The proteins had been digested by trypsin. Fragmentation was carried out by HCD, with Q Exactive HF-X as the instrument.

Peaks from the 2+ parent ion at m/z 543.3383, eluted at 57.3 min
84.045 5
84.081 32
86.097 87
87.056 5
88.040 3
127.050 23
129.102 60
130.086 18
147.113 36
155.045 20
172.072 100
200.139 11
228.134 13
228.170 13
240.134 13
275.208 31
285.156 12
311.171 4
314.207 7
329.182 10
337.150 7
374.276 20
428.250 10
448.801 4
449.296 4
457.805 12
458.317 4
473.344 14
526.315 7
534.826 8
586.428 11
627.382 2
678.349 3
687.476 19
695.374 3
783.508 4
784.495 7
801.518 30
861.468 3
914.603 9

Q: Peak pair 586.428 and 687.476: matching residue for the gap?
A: A gap of 101.048 fits threonine (T), residue mass 101.048.

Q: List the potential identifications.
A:
* GNLNTLVVKK (0.99)

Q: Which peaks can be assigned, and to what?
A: [(84.081, "Imm-K-NH3"), (86.097, "Imm-L/I"), (87.056, "Imm-N"), (129.102, "y1-H2O"), (130.086, "y1-NH3"), (147.113, "y1"), (155.045, "b2-NH3"), (172.072, "b2"), (200.139, "internal NL-CO"), (228.134, "internal NL"), (228.170, "internal VK"), (275.208, "y2"), (285.156, "b3"), (311.171, "internal LNT-H2O"), (314.207, "internal TLV"), (329.182, "internal LNT"), (374.276, "y3"), (428.250, "internal NTLV"), (448.801, "y8-H2O++"), (449.296, "y8-NH3++"), (457.805, "y8++"), (473.344, "y4"), (534.826, "parent-NH3++"), (586.428, "y5"), (687.476, "y6"), (695.374, "b7-NH3"), (783.508, "y7-H2O"), (784.495, "y7-NH3"), (801.518, "y7"), (914.603, "y8")]